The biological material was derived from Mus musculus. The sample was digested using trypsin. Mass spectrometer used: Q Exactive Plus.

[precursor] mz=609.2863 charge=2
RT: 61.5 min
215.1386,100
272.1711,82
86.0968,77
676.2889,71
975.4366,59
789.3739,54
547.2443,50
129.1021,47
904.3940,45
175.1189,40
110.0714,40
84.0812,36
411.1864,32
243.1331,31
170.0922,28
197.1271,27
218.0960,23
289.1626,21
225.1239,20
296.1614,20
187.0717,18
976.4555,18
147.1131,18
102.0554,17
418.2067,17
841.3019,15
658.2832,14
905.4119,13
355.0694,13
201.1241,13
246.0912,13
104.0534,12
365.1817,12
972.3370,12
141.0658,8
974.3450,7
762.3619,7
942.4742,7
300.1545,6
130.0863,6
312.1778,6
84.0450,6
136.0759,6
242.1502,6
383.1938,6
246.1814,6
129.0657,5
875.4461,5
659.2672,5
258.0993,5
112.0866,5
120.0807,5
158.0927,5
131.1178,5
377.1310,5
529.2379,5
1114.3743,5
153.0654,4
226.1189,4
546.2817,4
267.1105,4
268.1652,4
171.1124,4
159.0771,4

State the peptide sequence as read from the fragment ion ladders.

Since the precursor at m/z 609.2863 has charge 2+, its neutral mass is 1216.558 Da.

Reading from the C-terminal end, the y series starts at water plus a proton (19.018):
y1 175.1189: +156.1011 = R
y2 289.1626: +114.0437 = N
y3 418.2067: +129.0441 = E
y4 547.2443: +129.0376 = E
y5 676.2889: +129.0446 = E
y6 789.3739: +113.0850 = L/I
y7 904.3940: +115.0201 = D
y8 975.4366: +71.0426 = A
Last y ion to whole peptide (MH+): 242.13 = a gap that fits E + L/I, or K + N (order open)

Reading, N- to C-terminus: {242.13}ADLEEENR (unresolved stretches are given as masses). L is written for L/I.

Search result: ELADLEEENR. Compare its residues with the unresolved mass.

EL weighs 242.127, for the gap of 242.13.
Calculated mass 1216.557 Da; observed 1216.558 Da.

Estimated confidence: near certain, 99%
Annotation: a2+ 215.14; imm(L/I) 86.10; y5+ 676.29; y8+ 975.44; y6+ 789.37; y4+ 547.24; y7+ 904.39; y1+ 175.12; b4-H2O+ 411.19; b2+ 243.13; y2+ 289.16; b2-H2O+ 225.12; b3-H2O+ 296.16; int AD 187.07; a1+ 102.06; y3+ 418.21; y5-H2O+ 658.28; int LAD 300.15; imm(E-H2O) 84.05; y5-NH3+ 659.27; imm(R-NH3) 112.09; y1-NH3+ 158.09; y4-H2O+ 529.24; int AD-CO 159.08